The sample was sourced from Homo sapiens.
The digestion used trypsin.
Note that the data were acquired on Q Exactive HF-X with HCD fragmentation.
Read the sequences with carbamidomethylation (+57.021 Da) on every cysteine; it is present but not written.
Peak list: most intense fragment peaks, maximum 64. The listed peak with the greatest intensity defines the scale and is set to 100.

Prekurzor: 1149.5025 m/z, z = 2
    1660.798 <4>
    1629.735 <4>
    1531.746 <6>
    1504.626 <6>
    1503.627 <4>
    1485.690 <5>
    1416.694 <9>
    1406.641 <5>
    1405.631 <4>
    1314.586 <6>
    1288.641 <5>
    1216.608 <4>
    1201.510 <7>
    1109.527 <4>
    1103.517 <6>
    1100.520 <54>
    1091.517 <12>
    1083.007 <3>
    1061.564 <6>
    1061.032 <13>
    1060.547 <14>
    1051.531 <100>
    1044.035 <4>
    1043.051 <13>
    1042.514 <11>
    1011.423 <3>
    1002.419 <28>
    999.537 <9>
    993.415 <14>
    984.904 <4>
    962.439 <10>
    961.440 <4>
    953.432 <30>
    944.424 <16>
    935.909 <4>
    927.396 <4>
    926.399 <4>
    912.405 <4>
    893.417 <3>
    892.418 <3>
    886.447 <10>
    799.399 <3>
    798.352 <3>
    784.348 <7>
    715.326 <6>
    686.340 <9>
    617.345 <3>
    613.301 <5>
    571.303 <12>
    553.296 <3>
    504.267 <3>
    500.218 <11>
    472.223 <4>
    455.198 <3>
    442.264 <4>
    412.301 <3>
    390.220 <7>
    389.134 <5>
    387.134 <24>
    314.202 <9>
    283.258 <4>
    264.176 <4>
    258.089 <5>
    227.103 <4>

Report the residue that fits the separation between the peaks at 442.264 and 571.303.
The gap equals 129.039 and corresponds to glutamate (E), which has a residue mass of 129.043.

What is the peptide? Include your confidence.
R(+6)TGS(ph)NIS(ph)GASSDISLDEQYK(+4) [good, 95%]; else R(+6)T(ph)GSNIS(ph)GASSDISLDEQYK(+4) [speculative, 5%]
The fragments leave the site open.

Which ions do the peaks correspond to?
  314.202 y2
  442.264 y3
  571.303 y4
  686.340 y5
  799.399 y6
  886.447 y7
  999.537 y8
  1288.641 y11
  1416.694 y13
  264.176 b2
  715.326 b6
  553.296 y4-18
  1485.690 y14-98
  390.220 b4-98
  504.267 b5-98
  617.345 b6-98
  784.348 b7-98
  912.405 b9-98
  500.218 b10-98^2
  1201.510 b12-98
  1314.586 b13-98
  1629.735 b16-98
  1100.520 precursor-98^2

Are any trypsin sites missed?
No.

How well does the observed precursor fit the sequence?
Calculation gives m/z 1149.5002, hence an error of +2.0 ppm.